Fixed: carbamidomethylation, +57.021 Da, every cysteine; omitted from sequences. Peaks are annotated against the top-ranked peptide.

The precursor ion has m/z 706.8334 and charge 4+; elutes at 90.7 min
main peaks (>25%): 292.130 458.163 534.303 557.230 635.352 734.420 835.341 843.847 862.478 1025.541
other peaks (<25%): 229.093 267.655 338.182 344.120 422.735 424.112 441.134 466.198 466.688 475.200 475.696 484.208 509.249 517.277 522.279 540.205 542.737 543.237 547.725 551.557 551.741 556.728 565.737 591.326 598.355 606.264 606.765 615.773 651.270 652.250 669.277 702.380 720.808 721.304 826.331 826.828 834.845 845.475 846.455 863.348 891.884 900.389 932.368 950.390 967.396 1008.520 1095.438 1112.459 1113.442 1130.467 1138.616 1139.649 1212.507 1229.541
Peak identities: 229.093: internal NN, 267.655: y4^2, 292.130: internal YQ, 338.182: y2, 344.120: internal NND, 422.735: y7-18^2, 458.163: internal NNND, 475.200: b9-18^2, 475.696: b9-17^2, 484.208: b9^2, 509.249: b5, 517.277: y4-17, 534.303: y4, 556.728: b10-18^2, 557.230: b10-17^2, 565.737: b10^2, 606.264: b11-18^2, 635.352: y5, 651.270: b6-18, 652.250: b6-17, 669.277: b6, 720.808: b13-17^2, 721.304: b13-17^2+i, 734.420: y6, 834.845: b15-18^2, 835.341: b15-17^2, 843.847: b15^2, 862.478: y7, 863.348: b8-17, 891.884: b16-17^2, 900.389: b16^2, 967.396: b9, 1008.520: y8-17, 1025.541: y8, 1112.459: b10-18, 1113.442: b10-17, 1130.467: b10, 1138.616: y9, 1212.507: b11-17, 1229.541: b11
Putative peptide: QATAHCPNSYVNNNDIYQVTPVYR (prob. 99%)
Molecular formula: C122H182N36O40S
Theoretical neutral mass: 2823.3035 Da
Precursor error: +0.4 ppm
Share of listed intensity explained: 81%
Cleavages seen: 12 of 23
Neutral mass: 2823.304 Da
Residues the ladder does not order: Q1-H5, P7-S9, N12-D15, P21-V22, Y23-R24

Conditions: Sample source (organism): Homo sapiens. Sample details: strain: OVCAR433; material: exosomes from cell culture; health: epithelial ovarian cancer; method: Q Exactive LC-MS/MS. Proteins were proteolysed with trypsin. Fragmentation method: HCD.